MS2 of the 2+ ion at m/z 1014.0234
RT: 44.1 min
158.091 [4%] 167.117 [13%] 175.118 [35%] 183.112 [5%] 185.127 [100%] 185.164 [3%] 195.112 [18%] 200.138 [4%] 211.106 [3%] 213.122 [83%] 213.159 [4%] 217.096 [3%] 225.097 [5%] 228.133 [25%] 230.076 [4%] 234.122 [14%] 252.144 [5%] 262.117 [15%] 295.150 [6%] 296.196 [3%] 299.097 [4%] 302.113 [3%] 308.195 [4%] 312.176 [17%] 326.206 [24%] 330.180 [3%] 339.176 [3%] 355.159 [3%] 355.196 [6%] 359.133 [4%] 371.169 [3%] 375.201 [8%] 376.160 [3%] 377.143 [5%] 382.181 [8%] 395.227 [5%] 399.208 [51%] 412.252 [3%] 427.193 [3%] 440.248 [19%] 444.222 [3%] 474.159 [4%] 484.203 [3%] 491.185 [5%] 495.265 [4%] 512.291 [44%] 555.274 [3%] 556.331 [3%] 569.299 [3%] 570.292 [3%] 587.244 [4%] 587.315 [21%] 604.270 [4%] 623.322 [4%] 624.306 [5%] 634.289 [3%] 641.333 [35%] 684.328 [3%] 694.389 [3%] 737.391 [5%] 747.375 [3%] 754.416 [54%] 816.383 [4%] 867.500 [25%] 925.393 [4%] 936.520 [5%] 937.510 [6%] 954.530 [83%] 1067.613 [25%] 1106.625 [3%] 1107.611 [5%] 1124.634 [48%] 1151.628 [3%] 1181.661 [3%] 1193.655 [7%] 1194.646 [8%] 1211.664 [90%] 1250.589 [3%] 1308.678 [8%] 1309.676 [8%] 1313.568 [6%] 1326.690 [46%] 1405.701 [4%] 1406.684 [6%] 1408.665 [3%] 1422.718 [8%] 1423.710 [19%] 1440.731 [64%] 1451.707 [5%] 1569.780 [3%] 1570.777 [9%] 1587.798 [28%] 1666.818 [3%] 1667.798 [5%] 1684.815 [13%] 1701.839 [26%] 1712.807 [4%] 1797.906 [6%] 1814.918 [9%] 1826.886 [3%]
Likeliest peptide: [Acetyl]-AVLNFNDSGLSILEISHR
Est. probability: 85%
Other contenders: none of these 15%
Formula: C89H143N25O29
Error: -7.9 ppm
Intensity explained: 89%
Observed mass: 2026.032 Da
Assignments:
| m/z | ion |
|---|---|
| 175.12 | y1 |
| 312.18 | y2 |
| 399.21 | y3 |
| 512.29 | y4 |
| 641.33 | y5 |
| 754.42 | y6 |
| 867.50 | y7 |
| 954.53 | y8 |
| 1067.61 | y9 |
| 1124.63 | y10 |
| 1211.66 | y11 |
| 1326.69 | y12 |
| 1440.73 | y13 |
| 1587.80 | y14 |
| 1701.84 | y15 |
| 1814.92 | y16 |
| 213.12 | b2 |
| 326.21 | b3 |
| 440.25 | b4 |
| 587.32 | b5 |
| 816.38 | b7 |
| 158.09 | y1-NH3 |
| 295.15 | y2-NH3 |
| 382.18 | y3-NH3 |
| 495.27 | y4-NH3 |
| 623.32 | y5-H2O |
| 624.31 | y5-NH3 |
| 737.39 | y6-NH3 |
| 936.52 | y8-H2O |
| 937.51 | y8-NH3 |
| 1106.63 | y10-H2O |
| 1107.61 | y10-NH3 |
| 1193.66 | y11-H2O |
| 1194.65 | y11-NH3 |
| 1308.68 | y12-H2O |
| 1309.68 | y12-NH3 |
| 1422.72 | y13-H2O |
| 1423.71 | y13-NH3 |
| 1569.78 | y14-H2O |
| 1570.78 | y14-NH3 |
| 1684.82 | y15-NH3 |
| 1797.91 | y16-NH3 |
| 195.11 | b2-H2O |
| 308.20 | b3-H2O |
| 569.30 | b5-H2O |
| 570.29 | b5-NH3 |
| 684.33 | b6-NH3 |
| 185.13 | a2 |
| 412.25 | a4 |
| 185.16 | int(VL-CO) |
| 200.14 | int(LN-CO) |
| 213.16 | int(VL) |
| 225.10 | int(SH) |
| 228.13 | int(LN) |
| 230.08 | int(ND) |
| 234.12 | int(NF-CO) |
| 262.12 | int(NF) |
| 375.20 | int(LNF) |
| 376.16 | int(NFN) |
| 377.14 | int(FND) |
| 491.19 | int(NFND) |

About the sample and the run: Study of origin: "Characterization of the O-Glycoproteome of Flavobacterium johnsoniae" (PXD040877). The sample derives from Flavobacterium johnsoniae UW101. The sample: strain: UW101; material: soluble fraction; extract: SDS-PAGE gel bands, trypsin digest. The protease here was trypsin. Which instrument? Orbitrap Fusion Lumos.